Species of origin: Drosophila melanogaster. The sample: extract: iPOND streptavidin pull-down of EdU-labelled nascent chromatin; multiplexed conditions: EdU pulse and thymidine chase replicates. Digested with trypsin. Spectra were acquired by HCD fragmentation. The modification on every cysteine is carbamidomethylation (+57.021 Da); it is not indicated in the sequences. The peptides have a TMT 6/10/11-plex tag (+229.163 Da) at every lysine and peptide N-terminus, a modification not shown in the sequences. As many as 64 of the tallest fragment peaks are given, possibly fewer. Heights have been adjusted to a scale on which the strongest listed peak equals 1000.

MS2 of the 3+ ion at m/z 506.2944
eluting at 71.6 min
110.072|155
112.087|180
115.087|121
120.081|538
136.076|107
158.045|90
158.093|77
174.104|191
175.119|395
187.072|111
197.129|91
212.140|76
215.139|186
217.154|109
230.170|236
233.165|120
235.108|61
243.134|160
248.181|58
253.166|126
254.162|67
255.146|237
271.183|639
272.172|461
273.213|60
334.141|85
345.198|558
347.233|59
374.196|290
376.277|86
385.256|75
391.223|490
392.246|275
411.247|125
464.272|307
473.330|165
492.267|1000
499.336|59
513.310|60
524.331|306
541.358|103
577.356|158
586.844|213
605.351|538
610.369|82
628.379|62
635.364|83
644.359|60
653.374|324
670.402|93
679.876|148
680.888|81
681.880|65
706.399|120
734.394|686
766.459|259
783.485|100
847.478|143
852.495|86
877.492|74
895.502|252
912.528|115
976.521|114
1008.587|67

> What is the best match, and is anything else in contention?
DFIELELRPR
Estimated probability: 99%

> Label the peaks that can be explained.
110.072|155 [unknown]
112.087|180 [imm R-NH3]
115.087|121 [unknown]
120.081|538 [imm F]
136.076|107 [unknown]
158.045|90 [unknown]
158.093|77 [y1-NH3]
174.104|191 [unknown]
175.119|395 [y1]
187.072|111 [unknown]
197.129|91 [unknown]
212.140|76 [unknown]
215.139|186 [internal IE-CO]
217.154|109 [unknown]
230.170|236 [intact tag]
233.165|120 [unknown]
235.108|61 [unknown]
243.134|160 [internal IE]
248.181|58 [unknown]
253.166|126 [unknown]
254.162|67 [y2-H2O]
255.146|237 [y2-NH3]
271.183|639 [y4++]
272.172|461 [y2]
273.213|60 [unknown]
334.141|85 [unknown]
345.198|558 [b1]
347.233|59 [unknown]
374.196|290 [unknown]
376.277|86 [unknown]
385.256|75 [unknown]
391.223|490 [unknown]
392.246|275 [y6++]
411.247|125 [y3-NH3]
464.272|307 [a2]
473.330|165 [unknown]
492.267|1000 [b2]
499.336|59 [unknown]
513.310|60 [y8++]
524.331|306 [y4-NH3]
541.358|103 [y4]
577.356|158 [a3]
586.844|213 [y9++]
605.351|538 [b3]
610.369|82 [unknown]
628.379|62 [unknown]
635.364|83 [unknown]
644.359|60 [unknown]
653.374|324 [y5-NH3]
670.402|93 [y5]
679.876|148 [unknown]
680.888|81 [unknown]
681.880|65 [unknown]
706.399|120 [a4]
734.394|686 [b4]
766.459|259 [y6-NH3]
783.485|100 [y6]
847.478|143 [b5]
852.495|86 [unknown]
877.492|74 [unknown]
895.502|252 [y7-NH3]
912.528|115 [y7]
976.521|114 [b6]
1008.587|67 [y8-NH3]

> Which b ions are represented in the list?
b1, b2, b3, b4, b5 and b6.

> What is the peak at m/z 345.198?
At m/z 345.198 the ion is b1, which denotes the first residue (D), charge 1+.